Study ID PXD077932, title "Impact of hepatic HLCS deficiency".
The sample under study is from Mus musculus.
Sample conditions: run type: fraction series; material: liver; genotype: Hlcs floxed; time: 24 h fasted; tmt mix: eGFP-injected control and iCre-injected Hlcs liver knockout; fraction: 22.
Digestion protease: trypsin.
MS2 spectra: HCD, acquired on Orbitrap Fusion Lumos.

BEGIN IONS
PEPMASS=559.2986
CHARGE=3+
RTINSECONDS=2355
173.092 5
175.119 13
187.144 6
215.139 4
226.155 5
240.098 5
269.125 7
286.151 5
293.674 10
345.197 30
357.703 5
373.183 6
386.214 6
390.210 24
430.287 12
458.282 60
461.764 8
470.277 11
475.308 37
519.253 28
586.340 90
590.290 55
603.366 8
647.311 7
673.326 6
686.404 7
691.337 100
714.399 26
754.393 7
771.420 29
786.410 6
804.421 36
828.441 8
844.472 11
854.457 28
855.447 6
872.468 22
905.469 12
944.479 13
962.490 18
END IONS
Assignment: [TMT6plex]-DLQQGTLTAESQR
Confidence in the match: high, 99%
Competing matches: none
Monoisotopic mass: 1674.8740 Da
Error: +0.0 ppm
Matched intensity: 85%
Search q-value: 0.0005
Protein's organism: Mus musculus
Precursor neutral mass: 1674.874 Da
Order not shown by the fragments: S11-Q12
Interpreted peaks:
* 173.092 = int(TA)
* 175.119 = y1
* 187.144 = int(TL-CO)
* 215.139 = int(TL)
* 286.151 = y2-NH3
* 345.197 = b1
* 373.183 = y3-NH3
* 390.210 = y3
* 430.287 = a2
* 458.282 = b2
* 519.253 = y4
* 586.340 = b3
* 590.290 = y5
* 673.326 = y6-H2O
* 686.404 = a4
* 691.337 = y6
* 714.399 = b4
* 754.393 = b5-NH3
* 771.420 = b5
* 786.410 = y7-H2O
* 804.421 = y7
* 844.472 = a6
* 854.457 = b6-H2O
* 855.447 = b6-NH3
* 872.468 = b6
* 905.469 = y8
* 944.479 = y9-H2O
* 962.490 = y9